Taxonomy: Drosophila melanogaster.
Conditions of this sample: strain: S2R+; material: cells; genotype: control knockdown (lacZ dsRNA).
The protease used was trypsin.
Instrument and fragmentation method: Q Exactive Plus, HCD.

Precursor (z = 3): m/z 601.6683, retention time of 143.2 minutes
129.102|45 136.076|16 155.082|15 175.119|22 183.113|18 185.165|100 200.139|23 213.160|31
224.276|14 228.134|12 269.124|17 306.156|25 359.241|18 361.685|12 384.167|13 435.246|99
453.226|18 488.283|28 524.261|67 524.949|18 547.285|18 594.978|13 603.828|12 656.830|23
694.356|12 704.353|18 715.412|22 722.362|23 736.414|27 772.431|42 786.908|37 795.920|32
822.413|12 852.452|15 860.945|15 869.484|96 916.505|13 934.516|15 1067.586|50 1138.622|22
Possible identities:
  VLPAHFAPTPGNLELAR: confident, 99%
Modifications: none | Calculated mass: 1801.9839 Da | Precursor error: -0.5 ppm | Cleavages seen: 9 of 16 | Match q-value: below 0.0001 | Residues whose order the peaks leave open: V1-L2, P3-F6, P8-T9, N12-L13, L15-A16
Interpreted peaks: a2+ = 185.165; y8++ = 435.246; y8+ = 869.484; int PAHFA = 524.261; y10+ = 1067.586; y7+ = 772.431; y15++ = 795.920; b2+ = 213.160; y4+ = 488.283; b7+ = 736.414; int PAH = 306.156; int NL-CO = 200.139; y11+ = 1138.622; y1+ = 175.119; y6+ = 715.412; y3+ = 359.241; int PAHF = 453.226; int PGN = 269.124; b9+ = 934.516; int PG = 155.082; b9-H2O+ = 916.505; int NL = 228.134